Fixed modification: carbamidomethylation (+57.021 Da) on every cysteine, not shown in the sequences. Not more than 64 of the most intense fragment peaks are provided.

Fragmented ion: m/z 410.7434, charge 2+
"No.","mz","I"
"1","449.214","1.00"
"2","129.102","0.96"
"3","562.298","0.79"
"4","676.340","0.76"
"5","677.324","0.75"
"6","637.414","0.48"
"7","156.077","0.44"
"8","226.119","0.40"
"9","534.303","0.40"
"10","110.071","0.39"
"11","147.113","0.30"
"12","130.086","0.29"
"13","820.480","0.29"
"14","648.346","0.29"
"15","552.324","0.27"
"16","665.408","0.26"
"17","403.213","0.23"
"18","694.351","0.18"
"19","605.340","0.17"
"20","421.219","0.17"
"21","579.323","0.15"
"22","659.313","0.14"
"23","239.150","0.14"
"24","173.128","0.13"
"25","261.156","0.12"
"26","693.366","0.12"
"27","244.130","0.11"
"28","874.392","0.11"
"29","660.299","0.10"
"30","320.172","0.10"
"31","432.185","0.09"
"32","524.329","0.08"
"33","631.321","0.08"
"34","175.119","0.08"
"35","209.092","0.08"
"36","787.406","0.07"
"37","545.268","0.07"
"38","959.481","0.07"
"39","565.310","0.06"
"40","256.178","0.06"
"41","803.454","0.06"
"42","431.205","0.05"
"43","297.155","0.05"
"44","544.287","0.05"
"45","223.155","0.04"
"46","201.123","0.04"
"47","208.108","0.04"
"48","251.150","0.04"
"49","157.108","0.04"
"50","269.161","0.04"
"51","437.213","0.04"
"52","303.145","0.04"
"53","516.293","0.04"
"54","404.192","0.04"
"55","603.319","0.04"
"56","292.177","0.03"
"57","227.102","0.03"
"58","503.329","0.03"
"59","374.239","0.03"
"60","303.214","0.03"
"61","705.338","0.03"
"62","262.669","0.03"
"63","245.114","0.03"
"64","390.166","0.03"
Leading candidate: VRPAQLH, moderate, 70%
Precursor neutral mass: 819.472 Da
Matched peaks: 156.077 (y1); 269.161 (y2); 565.310 (y5); 256.178 (b2); 552.324 (b5); 665.408 (b6); 251.150 (y2-H2O); 226.119 (y4-NH3++); 239.150 (b2-NH3); 524.329 (a5); 637.414 (a6); 820.480 (p); 110.071 (Imm-H)

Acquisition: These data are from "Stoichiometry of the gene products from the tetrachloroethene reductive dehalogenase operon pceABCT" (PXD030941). Protease for the digest: trypsin. These spectra were measured on Orbitrap Exploris 480.